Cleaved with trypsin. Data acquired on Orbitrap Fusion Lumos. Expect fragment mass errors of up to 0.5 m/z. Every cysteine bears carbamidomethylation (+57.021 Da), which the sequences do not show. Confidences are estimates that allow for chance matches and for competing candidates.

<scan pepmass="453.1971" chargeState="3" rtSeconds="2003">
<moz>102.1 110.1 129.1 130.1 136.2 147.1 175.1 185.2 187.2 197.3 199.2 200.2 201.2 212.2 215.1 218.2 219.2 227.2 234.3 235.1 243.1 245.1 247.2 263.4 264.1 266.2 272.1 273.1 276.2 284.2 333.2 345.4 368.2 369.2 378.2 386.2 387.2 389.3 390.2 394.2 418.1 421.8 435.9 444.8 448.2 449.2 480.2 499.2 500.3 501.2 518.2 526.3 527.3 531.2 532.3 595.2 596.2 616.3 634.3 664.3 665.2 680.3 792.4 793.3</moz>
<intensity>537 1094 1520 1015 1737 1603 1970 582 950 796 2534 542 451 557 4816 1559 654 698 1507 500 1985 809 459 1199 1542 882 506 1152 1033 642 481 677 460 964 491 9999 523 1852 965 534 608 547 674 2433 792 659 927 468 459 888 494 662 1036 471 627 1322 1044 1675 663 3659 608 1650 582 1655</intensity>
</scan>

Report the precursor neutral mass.
From (m/z − 1.00728) × 3 we get 1356.569 Da.

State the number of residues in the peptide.
It contains 12 residues.

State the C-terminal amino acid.
Lysine, K.

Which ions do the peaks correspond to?
147.1 y1+, 218.2 y2+, 480.2 y4+, 276.2 b2+, 448.2 b4+, 129.1 y1-H2O+, 595.2 b5+ or y5+

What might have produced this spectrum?
#1 M[Oxidation]KGDM[Oxidation]PADFDAK 99%

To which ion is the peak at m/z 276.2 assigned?
What appears at m/z 276.2 is b2+, namely the first 2 residues (MK), charge 1+.